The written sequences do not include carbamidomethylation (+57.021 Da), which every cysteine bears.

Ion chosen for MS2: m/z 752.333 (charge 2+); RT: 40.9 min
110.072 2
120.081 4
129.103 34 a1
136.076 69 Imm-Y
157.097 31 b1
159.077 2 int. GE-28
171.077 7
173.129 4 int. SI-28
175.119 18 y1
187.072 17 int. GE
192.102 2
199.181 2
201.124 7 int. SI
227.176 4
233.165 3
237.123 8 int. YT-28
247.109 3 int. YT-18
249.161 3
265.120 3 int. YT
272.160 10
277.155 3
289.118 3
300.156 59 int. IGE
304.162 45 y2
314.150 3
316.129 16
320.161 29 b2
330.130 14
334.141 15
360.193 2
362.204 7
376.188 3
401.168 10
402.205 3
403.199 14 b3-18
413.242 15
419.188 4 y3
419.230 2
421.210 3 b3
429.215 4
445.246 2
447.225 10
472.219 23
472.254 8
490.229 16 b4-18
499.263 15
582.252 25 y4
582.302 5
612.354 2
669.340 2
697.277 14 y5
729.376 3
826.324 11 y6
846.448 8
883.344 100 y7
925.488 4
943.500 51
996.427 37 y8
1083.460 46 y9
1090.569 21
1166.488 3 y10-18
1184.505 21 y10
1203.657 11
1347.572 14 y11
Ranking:
1) (carb)-IYTSIGEDYDER, strong
PTMs: carbamylation on the N-terminus
Chemical formula: C64H94N16O26
Calculated monoisotopic mass: 1502.6525 Da
Backbone bonds with an ion: 11 of 11
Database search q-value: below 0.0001
Organism: Mus musculus
Observed mass: 1502.651 Da

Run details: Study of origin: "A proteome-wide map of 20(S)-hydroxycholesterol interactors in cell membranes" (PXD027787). The sample was sourced from Mus musculus. A biotinylated, photoreactive chemoproteomics probe mimicking the osteogenic oxysterol 20(S)-hydroxycholesterol was used to map its protein interactors in membranes of living mouse fibroblasts. Probe pulldowns with competition by 20(S)-hydroxycholesterol and related sterols were quantified by TMT multiplexing or label-free analysis. Experimental condition: strain: NIH3T3; material: cell lysate; extract: biotinylated 20(S)-hydroxycholesterol probe pulldown. Digestion enzyme: trypsin. Dissociation method: HCD.